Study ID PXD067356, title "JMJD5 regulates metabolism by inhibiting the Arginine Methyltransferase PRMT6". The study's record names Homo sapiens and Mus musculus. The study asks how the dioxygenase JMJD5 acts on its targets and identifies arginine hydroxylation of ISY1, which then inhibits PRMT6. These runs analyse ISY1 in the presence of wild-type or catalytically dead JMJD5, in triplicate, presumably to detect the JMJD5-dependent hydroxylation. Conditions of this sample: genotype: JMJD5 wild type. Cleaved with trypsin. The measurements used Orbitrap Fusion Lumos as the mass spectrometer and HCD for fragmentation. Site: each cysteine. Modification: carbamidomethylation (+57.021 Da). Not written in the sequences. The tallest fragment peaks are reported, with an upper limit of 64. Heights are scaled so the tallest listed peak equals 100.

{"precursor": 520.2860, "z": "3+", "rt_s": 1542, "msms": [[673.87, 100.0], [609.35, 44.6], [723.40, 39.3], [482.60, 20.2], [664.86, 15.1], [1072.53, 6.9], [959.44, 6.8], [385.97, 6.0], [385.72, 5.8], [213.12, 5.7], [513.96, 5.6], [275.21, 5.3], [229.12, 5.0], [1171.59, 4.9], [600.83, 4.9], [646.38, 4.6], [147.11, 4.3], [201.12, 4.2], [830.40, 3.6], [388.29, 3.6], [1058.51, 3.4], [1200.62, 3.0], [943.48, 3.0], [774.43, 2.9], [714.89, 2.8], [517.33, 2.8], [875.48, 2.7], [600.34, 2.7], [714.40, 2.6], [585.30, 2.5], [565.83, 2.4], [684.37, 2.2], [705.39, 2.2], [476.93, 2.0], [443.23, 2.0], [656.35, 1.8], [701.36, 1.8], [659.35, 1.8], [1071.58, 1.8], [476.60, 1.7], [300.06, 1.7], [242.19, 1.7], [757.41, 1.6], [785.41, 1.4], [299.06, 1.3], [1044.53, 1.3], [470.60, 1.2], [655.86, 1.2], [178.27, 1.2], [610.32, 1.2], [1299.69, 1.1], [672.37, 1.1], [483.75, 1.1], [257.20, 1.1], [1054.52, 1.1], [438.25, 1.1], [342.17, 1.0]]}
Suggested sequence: [Acetyl]-AVESRVTQEEIKK, probability 0.99
Modifications: acetylation on the N-terminus; Error: -0.0 ppm; Cleavages seen: 12 of 12; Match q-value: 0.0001; Neutral mass: 1557.836 Da; Stretches of unproven order: none
Fragment assignments: 147.11 y1, 201.12 int. VT, 213.12 b2, 229.12 int. VE, 242.19 int. IK, 257.20 y2-H2O, 275.21 y2, 342.17 b3, 388.29 y3, 438.25 y7 2+, 482.60 y12 3+, 517.33 y4, 565.83 y9 2+, 585.30 b5, 600.34 y10-H2O 2+, 600.83 y10-NH3 2+, 609.35 y10 2+, 646.38 y5, 664.86 y11-H2O 2+, 673.87 y11 2+, 684.37 b6, 714.40 y12-H2O 2+, 714.89 y12-NH3 2+, 723.40 y12 2+, 757.41 y6-NH3, 774.43 y6, 785.41 b7, 875.48 y7